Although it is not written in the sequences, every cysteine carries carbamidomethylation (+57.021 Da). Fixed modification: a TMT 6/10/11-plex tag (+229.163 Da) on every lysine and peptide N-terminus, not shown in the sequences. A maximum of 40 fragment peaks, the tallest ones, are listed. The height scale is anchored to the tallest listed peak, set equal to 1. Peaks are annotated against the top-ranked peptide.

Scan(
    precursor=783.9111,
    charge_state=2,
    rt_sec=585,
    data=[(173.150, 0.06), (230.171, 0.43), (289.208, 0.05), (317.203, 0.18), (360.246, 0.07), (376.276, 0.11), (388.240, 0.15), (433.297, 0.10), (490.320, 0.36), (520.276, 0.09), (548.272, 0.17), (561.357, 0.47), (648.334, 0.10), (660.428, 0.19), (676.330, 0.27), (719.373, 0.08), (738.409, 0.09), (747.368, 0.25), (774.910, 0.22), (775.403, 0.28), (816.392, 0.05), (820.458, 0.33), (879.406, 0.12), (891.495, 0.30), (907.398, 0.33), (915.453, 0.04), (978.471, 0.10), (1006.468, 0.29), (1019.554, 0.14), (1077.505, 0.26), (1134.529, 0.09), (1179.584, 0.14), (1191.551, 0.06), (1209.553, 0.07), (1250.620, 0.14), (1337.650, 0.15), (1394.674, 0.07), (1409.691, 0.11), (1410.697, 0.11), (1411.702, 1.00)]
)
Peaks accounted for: 561.357 y4, 230.171 whole tag, 490.320 y3, 907.398 b6, 820.458 y6, 891.495 y7, 1006.468 b7, 775.403 parent-NH3^2+, 676.330 b4, 1077.505 b8, 747.368 b5, 774.910 parent-H2O^2+, 660.428 y5, 317.203 b1, 548.272 b3, 388.240 b2, 1179.584 y9, 1250.620 y10, 1019.554 y8, 879.406 a6, 376.276 y1, 648.334 a4, 433.297 y2, 978.471 a7, 1134.529 b9, 520.276 a3, 719.373 a5, 360.246 a2, 1191.551 b10, 289.208 a1
Candidate: SACQACVAGGK - 0.99
Mods: only the fixed ones
Monoisotopic mass: 1565.8060 Da
Mass error: +1.1 ppm
Explained intensity: 77%
Bond coverage: 10 of 10
Taxon: Chlamydomonas reinhardtii
Stretches of unproven order: none

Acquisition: Organism of origin: Chlamydomonas reinhardtii. Recorded for this sample: material: extracellular vesicles from culture medium. Protease used: trypsin. For these measurements the instrument was Orbitrap Fusion and fragmentation was done by HCD.